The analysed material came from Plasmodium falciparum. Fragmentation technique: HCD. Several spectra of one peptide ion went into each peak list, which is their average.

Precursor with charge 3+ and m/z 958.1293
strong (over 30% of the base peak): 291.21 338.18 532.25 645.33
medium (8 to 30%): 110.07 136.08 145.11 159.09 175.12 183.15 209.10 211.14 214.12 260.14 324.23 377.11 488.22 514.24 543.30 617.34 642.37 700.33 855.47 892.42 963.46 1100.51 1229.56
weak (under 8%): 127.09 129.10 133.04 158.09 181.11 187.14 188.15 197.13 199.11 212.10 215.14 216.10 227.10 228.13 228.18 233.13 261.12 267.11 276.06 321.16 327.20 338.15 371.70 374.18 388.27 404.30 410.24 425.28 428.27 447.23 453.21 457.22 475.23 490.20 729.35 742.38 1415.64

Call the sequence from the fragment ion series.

With m/z 958.1293 and charge 3+, the precursor has a neutral mass of 2871.366 Da.

y ions, from the C-terminus, starting at water plus a proton (19.018):
y1 175.12: +156.10 = R
y2 338.18: +163.06 = Y
y3 453.21: +115.03 = D
y5 729.35: +276.14 = a gap that could be L/I + Y
y6 892.42: +163.07 = Y
y7 963.46: +71.04 = A
y8 1100.51: +137.05 = H
y9 1229.56: +129.05 = E
y10 1415.64: +186.08 = W
Whole peptide (MH+) minus the last y ion: 1456.73 = a gap, left open

The b series is read from the N-terminus and starts from a proton (1.007):
b1 260.14: +259.13 = D with the terminal +144.10
b2 374.18: +114.04 = N
b3 475.23: +101.05 = T
b4 532.25: +57.02 = G
b5 645.33: +113.08 = L/I
b6 742.38: +97.05 = P
b7 855.47: +113.09 = L/I

The complement of y 1415.64 lies 602.27 from b 855.47: a gap, left open

Result: [+144.1021]-DNTGLPL{602.27}WEHAY{276.14}DYR, incomplete where a mass is shown. Each L may be isoleucine.

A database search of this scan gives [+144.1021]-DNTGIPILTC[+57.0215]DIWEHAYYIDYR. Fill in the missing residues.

LTC[+57.0215]DI accounts for the 602.27 gap (calc. 602.273).
YI accounts for the 276.14 gap (calc. 276.147).
The peptide's calculated mass is 2871.366 Da.

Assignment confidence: very high, 99%
Labelled peaks:
y2 338.18
b4 532.25
b5 645.33
imm H 110.07
internal IP-CO 183.15
imm Y 136.08
internal IP 211.14
a5 617.34
y1 175.12
y7 963.46
imm W 159.09
y8 1100.51
b4-H2O 514.24
b1 260.14
y6 892.42
internal HA 209.10
internal PILTC[+57.0215]D 700.33
internal TC[+57.0215]D 377.11
b7 855.47
internal IPI 324.23
intact tag 145.11
y9 1229.56
b3-H2O 457.22
internal LTC[+57.0215]D 490.20
y2-NH3 321.16
y10 1415.64
internal C[+57.0215]D 276.06
y5 729.35
internal LT 215.14
b2 374.18
b3 475.23
internal NT 216.10
internal EHA 338.15
y1-NH3 158.09
b6 742.38
internal PILT 425.28
imm C(cam) 133.04
internal LT-CO 187.14
y3 453.21
internal HA-CO 181.11
a3 447.23
internal LT-H2O 197.13
internal EH 267.11